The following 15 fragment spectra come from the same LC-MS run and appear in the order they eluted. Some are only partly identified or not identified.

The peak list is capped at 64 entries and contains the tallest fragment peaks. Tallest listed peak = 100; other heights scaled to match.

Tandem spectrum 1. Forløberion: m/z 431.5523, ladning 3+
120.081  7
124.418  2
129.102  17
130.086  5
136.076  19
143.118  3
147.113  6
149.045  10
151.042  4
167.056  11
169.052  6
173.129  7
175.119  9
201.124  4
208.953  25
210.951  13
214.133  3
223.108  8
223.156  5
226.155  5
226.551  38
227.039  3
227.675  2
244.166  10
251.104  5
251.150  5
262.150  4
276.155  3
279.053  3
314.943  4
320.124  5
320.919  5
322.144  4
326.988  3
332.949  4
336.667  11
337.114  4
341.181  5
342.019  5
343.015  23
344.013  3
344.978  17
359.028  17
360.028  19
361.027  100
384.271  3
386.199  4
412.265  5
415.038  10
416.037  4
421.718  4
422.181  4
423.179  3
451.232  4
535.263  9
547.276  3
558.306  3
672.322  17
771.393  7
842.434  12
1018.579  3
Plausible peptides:
  LSSYAVHIC[+57.0215]SR (confidence 99%)
Calculated monoisotopic mass: 1291.6343 Da
Matched intensity: 20%
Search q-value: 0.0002
Source protein: Diphosphomevalonate decarboxylase (FOMPIDRAFT_1140388, S8EHV4)
Position in protein: 100-110
Assigned peaks:
Y immonium 136.08
y5 672.32
y7 842.43
y5++ 336.67
y4 535.26
y1 175.12
a2 173.13
y6 771.39
y6++ 386.20
b2 201.12
y2 262.15
y7++ 421.72
y3 422.18

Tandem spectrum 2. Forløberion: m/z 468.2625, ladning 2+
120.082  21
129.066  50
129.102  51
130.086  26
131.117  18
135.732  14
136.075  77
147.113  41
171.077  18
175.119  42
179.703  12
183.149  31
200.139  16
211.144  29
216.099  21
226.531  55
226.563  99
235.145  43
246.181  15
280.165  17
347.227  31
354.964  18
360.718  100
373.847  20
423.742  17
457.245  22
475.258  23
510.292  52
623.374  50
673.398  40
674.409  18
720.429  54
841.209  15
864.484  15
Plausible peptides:
  AGSPLYTVK (confidence 99%)
Calculated monoisotopic mass: 934.5124 Da
Matched intensity: 58%
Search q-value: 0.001
Assigned peaks:
y6++ 360.72
Y immonium 136.08
y6 720.43
y4 510.29
y1-H2O 129.10
b2 129.07
y5 623.37
y1 147.11
int PL-CO 183.15
y3 347.23
int PL 211.14
y1-NH3 130.09
int PLYT 475.26
b3 216.10
y8-H2O++ 423.74
y8 864.48
y2 246.18

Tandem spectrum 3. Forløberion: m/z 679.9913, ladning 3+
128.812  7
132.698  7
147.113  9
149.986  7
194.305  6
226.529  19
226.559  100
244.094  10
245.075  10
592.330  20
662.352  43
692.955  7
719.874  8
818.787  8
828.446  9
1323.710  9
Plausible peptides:
  GGEDGGQNPGNNLHVSGLSTK (confidence 90%)
Calculated monoisotopic mass: 2036.9512 Da
Matched intensity: 36%
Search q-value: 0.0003
Source protein: RRM domain-containing protein (FOMPIDRAFT_1127661, S8E339)
Position in protein: 68-88
Assigned peaks:
y13++ 662.35
y6 592.33
b3 244.09
y1 147.11
y13 1323.71
y8 828.45

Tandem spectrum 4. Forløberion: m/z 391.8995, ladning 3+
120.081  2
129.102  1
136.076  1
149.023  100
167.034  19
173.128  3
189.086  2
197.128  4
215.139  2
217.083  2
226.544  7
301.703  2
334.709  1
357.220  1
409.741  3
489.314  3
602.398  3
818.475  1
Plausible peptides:
  ELLSELSVRK (confidence 90%)
Calculated monoisotopic mass: 1172.6765 Da
Matched intensity: 10%
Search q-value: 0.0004
Assigned peaks:
y7++ 409.74
y5 602.40
y4 489.31
a2 215.14
y5++ 301.70
y6-H2O++ 357.22
y7 818.48
y1-H2O 129.10

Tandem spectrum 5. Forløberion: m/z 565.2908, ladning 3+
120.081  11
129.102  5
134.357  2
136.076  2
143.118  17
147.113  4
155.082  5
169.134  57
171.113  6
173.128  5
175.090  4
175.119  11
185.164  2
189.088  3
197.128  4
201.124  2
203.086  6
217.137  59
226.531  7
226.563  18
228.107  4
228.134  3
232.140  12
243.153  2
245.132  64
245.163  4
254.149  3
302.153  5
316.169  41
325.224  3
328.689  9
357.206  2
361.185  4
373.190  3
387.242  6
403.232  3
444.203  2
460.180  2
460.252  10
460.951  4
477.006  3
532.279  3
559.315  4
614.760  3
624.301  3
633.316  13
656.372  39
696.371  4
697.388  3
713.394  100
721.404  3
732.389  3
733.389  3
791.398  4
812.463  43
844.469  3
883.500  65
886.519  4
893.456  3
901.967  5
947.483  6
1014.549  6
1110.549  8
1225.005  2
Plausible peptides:
  ISFVHYNTVTEVER (confidence 90%)
Calculated monoisotopic mass: 1692.8471 Da
Matched intensity: 9%
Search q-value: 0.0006
Source protein: Aminotransferase class V domain-containing protein (FOMPIDRAFT_1053861, S8FB42)
Position in protein: 401-414
Assigned peaks:
y5 633.32
F immonium 120.08
y1 175.12
y9 1110.55
y8 947.48
a2 173.13
y10++ 624.30
y3 403.23
y4 532.28
y6 732.39
b2 201.12
Y immonium 136.08
Further peaks fit a co-eluting peptide: LMAVGPVVEGR, 2+, precursor 564.32. Ions: y2 232.14, b2 245.13, b3 316.17, y3 361.19, y4 460.25, y6 656.37, y7 713.39, y8 812.46, y9 883.50, y10 1014.55

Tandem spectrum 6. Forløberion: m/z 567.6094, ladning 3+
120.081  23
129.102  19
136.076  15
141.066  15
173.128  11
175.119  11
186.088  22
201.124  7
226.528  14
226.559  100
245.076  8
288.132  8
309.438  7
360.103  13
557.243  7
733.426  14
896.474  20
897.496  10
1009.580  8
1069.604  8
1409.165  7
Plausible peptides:
  ANFDEDLYTTKLDR (confidence 90%)
Calculated monoisotopic mass: 1699.8053 Da
Matched intensity: 36%
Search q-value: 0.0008
Source protein: LsmAD domain-containing protein (FOMPIDRAFT_1111207, S8ERD8)
Position in protein: 247-260
Assigned peaks:
F immonium 120.08
b2 186.09
y7 896.47
Y immonium 136.08
y6 733.43
int DED 360.10
y1 175.12
y8 1009.58

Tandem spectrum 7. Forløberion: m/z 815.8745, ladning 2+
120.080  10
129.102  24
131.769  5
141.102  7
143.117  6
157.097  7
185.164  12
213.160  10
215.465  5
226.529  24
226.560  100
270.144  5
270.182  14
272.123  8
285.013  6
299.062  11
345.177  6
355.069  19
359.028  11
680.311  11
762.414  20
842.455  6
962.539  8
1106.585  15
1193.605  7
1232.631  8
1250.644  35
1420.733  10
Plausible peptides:
  GVDPASM[+15.9949]DSYLNAFK (confidence 60%)
Assigned peaks:
a2 129.10
y12++ 680.31
F immonium 120.08
b3 272.12
b2 157.10
y7 842.46

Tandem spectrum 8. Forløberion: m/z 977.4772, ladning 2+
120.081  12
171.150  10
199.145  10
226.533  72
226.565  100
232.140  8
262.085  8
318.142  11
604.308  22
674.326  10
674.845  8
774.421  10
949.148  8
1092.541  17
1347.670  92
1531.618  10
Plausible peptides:
  VVTC[+57.0215]FPSANGFAVGSVEGR (confidence 90%)
Calculated monoisotopic mass: 1952.9414 Da
Matched intensity: 49%
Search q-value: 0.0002
Source protein: Poly+ RNA export protein (FOMPIDRAFT_158690, S8FJY3)
Position in protein: 204-222
Assigned peaks:
y14 1347.67
y6 604.31
y11 1092.54
F immonium 120.08
y8 774.42
y14++ 674.33
b2 199.15
a2 171.15
y2 232.14
int TC[+57.0215] 262.09

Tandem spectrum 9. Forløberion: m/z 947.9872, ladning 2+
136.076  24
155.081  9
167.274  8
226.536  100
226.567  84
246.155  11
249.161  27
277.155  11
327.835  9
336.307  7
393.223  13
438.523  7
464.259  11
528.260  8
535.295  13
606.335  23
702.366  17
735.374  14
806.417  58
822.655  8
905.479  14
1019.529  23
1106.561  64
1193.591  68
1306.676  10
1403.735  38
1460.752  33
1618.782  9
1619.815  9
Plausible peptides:
  LYGTGPLSSNVAEAAAFAR (confidence 99%)
Calculated monoisotopic mass: 1893.9585 Da
Matched intensity: 66%
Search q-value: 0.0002
Source protein: Glucose-methanol-choline oxidoreductase N-terminal domain-containing protein (FOMPIDRAFT_158549, S8ER84)
Position in protein: 315-333
Assigned peaks:
y12 1193.59
y11 1106.56
y8 806.42
y14 1403.74
y15 1460.75
a2 249.16
Y immonium 136.08
y10 1019.53
y6 606.34
y14++ 702.37
y7 735.37
y9 905.48
y5 535.30
y3 393.22
y2 246.16
y4 464.26
b2 277.16
y13 1306.68
int GP 155.08

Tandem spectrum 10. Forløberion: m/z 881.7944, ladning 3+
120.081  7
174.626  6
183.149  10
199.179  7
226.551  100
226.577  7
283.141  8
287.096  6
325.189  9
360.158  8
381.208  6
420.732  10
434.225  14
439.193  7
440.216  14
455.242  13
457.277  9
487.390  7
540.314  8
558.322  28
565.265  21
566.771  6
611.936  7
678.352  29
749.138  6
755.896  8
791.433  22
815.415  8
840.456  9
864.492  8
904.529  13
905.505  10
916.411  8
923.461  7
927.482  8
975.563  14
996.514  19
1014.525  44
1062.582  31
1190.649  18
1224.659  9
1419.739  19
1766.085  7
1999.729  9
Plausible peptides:
  KGGTITPANSSPLNDGASALILMSAEK (confidence 99%)
Calculated monoisotopic mass: 2642.3585 Da
Matched intensity: 61%
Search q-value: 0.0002
Assigned peaks:
b11 1014.53
y10 1062.58
y6 678.35
b6 558.32
y7 791.43
y5 565.27
y14 1419.74
b11-H2O 996.51
y12 1190.65
y9 975.56
y4 434.23
int PLND 440.22
b10-H2O++ 455.24
y8 904.53
b9++ 420.73
int PLN 325.19
b5 457.28
b13 1224.66
b9 840.46
b6-H2O 540.31
y16++ 815.42
b10 927.48
y5++ 283.14
int NDG 287.10

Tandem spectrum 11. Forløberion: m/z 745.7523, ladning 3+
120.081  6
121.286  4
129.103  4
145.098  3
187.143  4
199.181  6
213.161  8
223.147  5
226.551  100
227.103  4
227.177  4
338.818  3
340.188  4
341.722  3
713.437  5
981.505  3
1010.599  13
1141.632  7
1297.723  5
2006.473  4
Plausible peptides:
  IITAAPEIEGVMPSIPELAKR (confidence 90%)
Calculated monoisotopic mass: 2234.2344 Da
Matched intensity: 23%
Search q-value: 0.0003
Source protein: Amidohydrolase-related domain-containing protein (FOMPIDRAFT_88546, S8FDT7)
Position in protein: 197-217
Assigned peaks:
y9 1010.60
y10 1141.63
a2 199.18
y6 713.44
y12 1297.72
int PEI 340.19
b2 227.18

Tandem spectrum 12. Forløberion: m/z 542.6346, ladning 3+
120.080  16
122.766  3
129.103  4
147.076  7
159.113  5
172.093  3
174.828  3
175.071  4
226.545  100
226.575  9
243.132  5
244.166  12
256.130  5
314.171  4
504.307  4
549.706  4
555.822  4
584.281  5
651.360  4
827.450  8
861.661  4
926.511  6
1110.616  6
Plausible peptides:
  SSVLEAIVGHEFLPK (confidence 90%)
Calculated monoisotopic mass: 1624.8825 Da
Matched intensity: 34%
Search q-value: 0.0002
Assigned peaks:
F immonium 120.08
y2 244.17
y7 827.45
a2 147.08
y10 1110.62
y8 926.51
b3-H2O 256.13
int LEA 314.17
y1-H2O 129.10
b2 175.07
y10++ 555.82

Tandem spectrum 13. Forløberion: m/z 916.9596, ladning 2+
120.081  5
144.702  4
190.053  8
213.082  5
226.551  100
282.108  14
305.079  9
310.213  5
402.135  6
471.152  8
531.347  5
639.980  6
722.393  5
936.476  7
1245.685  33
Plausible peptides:
  [+42.0106]-M[+15.9949]DPSVPLVVDNGTGFVK (confidence 90%)
Calculated monoisotopic mass: 1831.9026 Da
Matched intensity: 39%
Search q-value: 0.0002
Assigned peaks:
y12 1245.69
b2 305.08
b1 190.05
b4-H2O 471.15
y9 936.48
b3 402.14
y7 722.39
int VPL 310.21
F immonium 120.08

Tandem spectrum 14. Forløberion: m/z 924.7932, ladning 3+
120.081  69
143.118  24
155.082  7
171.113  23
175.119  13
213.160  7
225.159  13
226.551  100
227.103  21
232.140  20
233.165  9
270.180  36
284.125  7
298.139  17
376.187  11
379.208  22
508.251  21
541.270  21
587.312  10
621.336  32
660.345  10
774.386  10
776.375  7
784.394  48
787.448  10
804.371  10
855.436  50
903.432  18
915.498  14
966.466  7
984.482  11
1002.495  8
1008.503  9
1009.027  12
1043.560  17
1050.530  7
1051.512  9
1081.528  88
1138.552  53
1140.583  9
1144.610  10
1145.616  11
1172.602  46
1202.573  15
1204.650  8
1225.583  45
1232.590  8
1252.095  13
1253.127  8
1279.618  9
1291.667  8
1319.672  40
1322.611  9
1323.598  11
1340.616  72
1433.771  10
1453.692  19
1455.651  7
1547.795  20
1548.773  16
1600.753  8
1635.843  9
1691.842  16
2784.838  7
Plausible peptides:
  GLVVFRDQQEFIDSGPEAYLEFGR (confidence 99%)
Calculated monoisotopic mass: 2771.3555 Da
Matched intensity: 76%
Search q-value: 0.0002
Source protein: TauD/TfdA-like domain-containing protein (FOMPIDRAFT_1046262, S8FT35)
Position in protein: 118-141
Assigned peaks:
y9 1081.53
y12 1340.62
F immonium 120.08
y10 1138.55
y7 855.44
y6 784.39
b10 1172.60
y11 1225.58
b11 1319.67
b3 270.18
y5 621.34
a2 143.12
b2 171.11
y3 379.21
y9++ 541.27
int PE 227.10
y4 508.25
b13 1547.80
y2 232.14
y13 1453.69
b9 1043.56
int PEA 298.14
b15 1691.84
y20++ 1202.57
b8 915.50
y1 175.12
y21++ 1252.10
y8 984.48
y12-NH3 1323.60
int FID 376.19
a10 M+1 1145.62
b11++ 660.35
b7 787.45
b13++ 774.39
a10 1144.61
y12-H2O 1322.61
y14 1600.75
int LV 213.16
int GPE 284.13
y8-H2O 966.47
int GP 155.08

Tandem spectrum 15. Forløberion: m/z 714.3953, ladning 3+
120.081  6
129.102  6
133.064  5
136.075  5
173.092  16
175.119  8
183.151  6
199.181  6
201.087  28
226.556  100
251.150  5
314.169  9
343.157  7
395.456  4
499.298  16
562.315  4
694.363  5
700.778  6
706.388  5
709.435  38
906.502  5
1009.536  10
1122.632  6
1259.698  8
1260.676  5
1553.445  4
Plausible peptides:
  AEILDNLLHLANDPIPNIR (confidence 90%)
Calculated monoisotopic mass: 2140.1641 Da
Matched intensity: 44%
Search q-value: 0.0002
Assigned peaks:
y6 709.44
b2 201.09
y4 499.30
a2 173.09
y9 1009.54
b3 314.17
y1 175.12
y11 1259.70
y10 1122.63
int LH 251.15

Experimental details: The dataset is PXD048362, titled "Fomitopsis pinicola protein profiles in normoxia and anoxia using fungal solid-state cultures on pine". Sample origin: Fomitopsis pinicola. Proteins were digested with trypsin. Tandem mass spectra were obtained on Orbitrap Exploris 480.